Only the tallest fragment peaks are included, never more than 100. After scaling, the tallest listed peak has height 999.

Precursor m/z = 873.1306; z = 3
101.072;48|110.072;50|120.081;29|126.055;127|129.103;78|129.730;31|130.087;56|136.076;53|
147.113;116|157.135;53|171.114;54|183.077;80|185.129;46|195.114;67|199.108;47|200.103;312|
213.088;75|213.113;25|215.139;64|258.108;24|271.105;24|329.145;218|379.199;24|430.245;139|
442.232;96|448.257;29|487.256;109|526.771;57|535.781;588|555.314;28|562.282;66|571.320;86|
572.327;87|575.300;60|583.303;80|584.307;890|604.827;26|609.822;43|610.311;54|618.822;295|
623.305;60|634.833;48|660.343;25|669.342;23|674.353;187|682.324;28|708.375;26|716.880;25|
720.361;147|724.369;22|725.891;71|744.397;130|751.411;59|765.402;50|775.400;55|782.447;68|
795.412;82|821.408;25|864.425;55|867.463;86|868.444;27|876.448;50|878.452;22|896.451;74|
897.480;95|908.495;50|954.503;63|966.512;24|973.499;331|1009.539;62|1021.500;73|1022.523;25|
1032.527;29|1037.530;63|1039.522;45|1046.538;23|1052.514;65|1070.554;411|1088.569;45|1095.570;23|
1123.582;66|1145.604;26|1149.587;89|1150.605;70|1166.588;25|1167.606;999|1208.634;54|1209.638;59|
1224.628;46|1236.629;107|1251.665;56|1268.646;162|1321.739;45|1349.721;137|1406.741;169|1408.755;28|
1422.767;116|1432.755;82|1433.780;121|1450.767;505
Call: AQEILARDGPNALTPPPTTPEW(ox)VK
Confidence: moderate
Alternative assignments: none in contention
What each peak is:
| m/z | ion |
|---|---|
| 1167.61 | y(10) |
| 584.31 | y(10)^2+ |
| 535.78 | y(9)^2+ |
| 1450.77 | b(14) |
| 1070.55 | y(9) |
| 973.50 | y(8) |
| 200.10 | b(2) |
| 618.82 | b(12)^2+ |
| 329.15 | b(3) |
| 674.35 | y(5) |
| 1268.65 | y(11) |
| 430.25 | y(3)-H2O |
| 1349.72 | b(13) |
| 147.11 | y(1) |
| 1422.77 | a(14) |
| 487.26 | y(8)^2+ |
| 1236.63 | b(12) |
| 442.23 | b(4) |
| 897.48 | b(8) |
| 1149.59 | y(10)-H2O |
| 1432.76 | b(14)-H2O |
| 183.08 | b(2)-NH3 |
| 583.30 | b(11)^2+ |
| 129.10 | y(1)-H2O |
| 725.89 | b(14)^2+ |
| 782.45 | b(7) |
| 195.11 | internal-PP |
| 215.14 | internal-LT |
| 954.50 | b(9) |
| 575.30 | y(10)-H2O^2+ |
| 623.31 | internal-PPTTPE |
| 1209.64 | y(22)^2+ |
| 526.77 | y(9)-H2O^2+ |
| 130.09 | y(1)-NH3 |
| 775.40 | y(6) |
| 610.31 | b(12)-NH3^2+ |
| 1208.63 | a(12) |
| 171.11 | internal-TP-CO |
| 157.14 | internal-LA-CO |
| 876.45 | y(7) |
| 765.40 | b(15)-H2O^2+ |
| 634.83 | y(11)^2+ |
| 101.07 | immonium Q |
| 199.11 | internal-TP |
| 185.13 | internal-LA |
| 1088.57 | y(20)^2+ |
| 609.82 | b(12)-H2O^2+ |
| 448.26 | y(3) |
| 555.31 | b(5) |
| 716.88 | b(14)-H2O^2+ |
| 379.20 | y(6)-H2O^2+ |
| 258.11 | internal-QE |

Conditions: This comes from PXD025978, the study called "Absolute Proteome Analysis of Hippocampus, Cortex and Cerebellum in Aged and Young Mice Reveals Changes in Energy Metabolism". The material is from Mus musculus. Sample conditions: strain: C57BL/10J; extract: SDS lysate, MED FASP LysC and trypsin digest. The protein sample was treated with trypsin for digestion. Acquired on Q Exactive HF with HCD.